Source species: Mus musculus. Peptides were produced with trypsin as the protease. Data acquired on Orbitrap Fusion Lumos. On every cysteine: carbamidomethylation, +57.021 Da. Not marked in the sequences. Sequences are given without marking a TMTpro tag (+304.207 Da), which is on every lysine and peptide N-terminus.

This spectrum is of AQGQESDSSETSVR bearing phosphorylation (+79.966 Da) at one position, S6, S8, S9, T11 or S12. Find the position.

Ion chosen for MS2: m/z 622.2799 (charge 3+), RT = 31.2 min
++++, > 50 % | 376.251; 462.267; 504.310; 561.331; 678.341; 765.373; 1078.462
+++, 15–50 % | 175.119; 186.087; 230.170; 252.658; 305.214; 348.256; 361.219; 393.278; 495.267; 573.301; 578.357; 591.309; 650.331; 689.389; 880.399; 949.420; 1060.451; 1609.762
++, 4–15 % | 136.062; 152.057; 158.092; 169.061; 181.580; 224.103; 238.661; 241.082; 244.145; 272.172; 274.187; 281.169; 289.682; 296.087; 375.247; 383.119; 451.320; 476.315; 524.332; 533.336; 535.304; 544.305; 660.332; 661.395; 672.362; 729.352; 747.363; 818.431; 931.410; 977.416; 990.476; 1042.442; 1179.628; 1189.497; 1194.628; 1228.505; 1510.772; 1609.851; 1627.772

The site is S6, and the peptide is written AQGQES(+79.97)DSSETSVR. The modification must be on S6, not on S8, to fit y7 at 765.373 and y8 at 880.399. Judged by y6 at 678.341, y7 at 765.373 and y8 at 880.399, the fit is to S6 and not to S9. Evidence: y4 at 462.267, y6 at 678.341 and y7 at 765.373. Fits S6. Does not fit T11.

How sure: confident
Explained peaks: b1 = 376.251, b2 = 504.310, y7 = 765.373, y6 = 678.341, y4 = 462.267, b3 = 561.331, y10-H3PO4 = 1078.462, y9-H3PO4 = 949.420, b4 = 689.389, y5 = 591.309, y1 = 175.119, y5-H2O = 573.301, y3 = 361.219, intact tag = 305.214, y8 = 880.399, a1 = 348.256, internal QG = 186.087, a4 = 661.395, y7-H2O = 747.363, b3-NH3 = 544.305, a2 = 476.315, y6-H2O = 660.332, b5 = 818.431, y2 = 274.187, y1-NH3 = 158.092, a3 = 533.336, b4-NH3 = 672.362